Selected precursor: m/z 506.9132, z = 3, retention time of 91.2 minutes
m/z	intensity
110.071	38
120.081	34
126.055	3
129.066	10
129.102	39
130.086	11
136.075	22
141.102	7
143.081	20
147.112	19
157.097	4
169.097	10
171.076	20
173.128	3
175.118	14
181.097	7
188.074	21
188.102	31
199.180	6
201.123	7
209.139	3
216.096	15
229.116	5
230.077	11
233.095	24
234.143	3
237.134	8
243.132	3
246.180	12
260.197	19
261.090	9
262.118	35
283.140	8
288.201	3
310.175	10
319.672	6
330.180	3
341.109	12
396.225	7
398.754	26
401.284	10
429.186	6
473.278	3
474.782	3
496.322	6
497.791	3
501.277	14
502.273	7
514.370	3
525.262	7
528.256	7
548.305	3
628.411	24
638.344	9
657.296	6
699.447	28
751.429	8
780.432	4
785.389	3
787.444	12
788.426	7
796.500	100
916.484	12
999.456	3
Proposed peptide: MEGGDLEYQHVKI (90%)
Modifications: none
Formula: C66H103N17O22S
Monoisotopic mass: 1517.7184 Da
Intensity explained: 17%
Bond coverage: 5 of 12
Protein: Uncharacterized protein YCR043C (YCR043C, P25361)
Position in protein: 115-127
Species: Saccharomyces cerevisiae
Measured neutral mass: 1517.718 Da
Residues the ladder does not order: M1-E2, G3-L6, Y8-Q9, H10-V11, K12-I13
Fragment annotation: 110.071 -> H immonium | 136.075 -> Y immonium | 233.095 -> a2 | 260.197 -> y2 | 261.090 -> b2 | 496.322 -> y4 | 787.444 -> y6 | 916.484 -> y7

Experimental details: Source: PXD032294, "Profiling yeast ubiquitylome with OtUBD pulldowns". This one is from Saccharomyces cerevisiae. Experimental condition: material: whole cell lysate, affinity pulldown eluate; medium: YPD; time: mid-exponential phase. The digestion used trypsin. Spectrometer: Q Exactive.